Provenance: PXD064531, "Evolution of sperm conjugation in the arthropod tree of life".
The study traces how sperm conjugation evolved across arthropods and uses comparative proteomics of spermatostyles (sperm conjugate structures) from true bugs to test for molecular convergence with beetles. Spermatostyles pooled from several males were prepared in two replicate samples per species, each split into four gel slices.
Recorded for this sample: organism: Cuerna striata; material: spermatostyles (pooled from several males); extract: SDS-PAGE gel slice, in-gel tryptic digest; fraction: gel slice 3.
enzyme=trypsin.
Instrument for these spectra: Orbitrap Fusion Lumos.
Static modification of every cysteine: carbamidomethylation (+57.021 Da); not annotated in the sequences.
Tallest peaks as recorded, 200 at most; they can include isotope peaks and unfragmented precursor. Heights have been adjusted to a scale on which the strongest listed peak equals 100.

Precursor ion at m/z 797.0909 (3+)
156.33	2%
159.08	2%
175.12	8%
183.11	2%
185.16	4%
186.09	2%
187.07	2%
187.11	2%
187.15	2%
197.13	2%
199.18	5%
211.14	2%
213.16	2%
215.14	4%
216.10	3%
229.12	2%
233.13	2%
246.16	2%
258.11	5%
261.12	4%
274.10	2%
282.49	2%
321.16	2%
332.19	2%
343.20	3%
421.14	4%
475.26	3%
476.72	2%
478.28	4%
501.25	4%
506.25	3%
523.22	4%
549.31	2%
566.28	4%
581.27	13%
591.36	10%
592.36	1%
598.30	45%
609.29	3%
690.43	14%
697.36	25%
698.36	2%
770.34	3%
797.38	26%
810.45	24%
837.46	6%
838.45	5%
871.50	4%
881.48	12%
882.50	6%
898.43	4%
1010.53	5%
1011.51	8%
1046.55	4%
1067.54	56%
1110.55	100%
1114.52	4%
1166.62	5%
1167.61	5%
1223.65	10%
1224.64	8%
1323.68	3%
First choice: VLQHLVM(+15.99)SADLVGEALVPYYR
Posterior probability: 0.99
Modified residues: oxidation on M7 | Matched intensity: 74% | Protein match: Parkin coregulated gene protein homolog (g.27822, A0A1B6G4I2) | Neutral mass: 2388.251 Da
Fragment assignments:
159.08 → int. SA
175.12 → y1
185.16 → a2
187.07 → int. AD
197.13 → int. VP
213.16 → b2
229.12 → int. DL
258.11 → int. GEA
261.12 → int. PY
274.10 → int. SAD
321.16 → y2-NH3
421.14 → int. M(+15.99)SAD
478.28 → b4
501.25 → y3
581.27 → y4-NH3
591.36 → b5
592.36 → b5 M+1
598.30 → y4
690.43 → b6
697.36 → y5
698.36 → y5 M+1
810.45 → y6
837.46 → b7
881.48 → y7
1010.53 → y8
1067.54 → y9
1110.55 → b10
1166.62 → y10
1223.65 → b11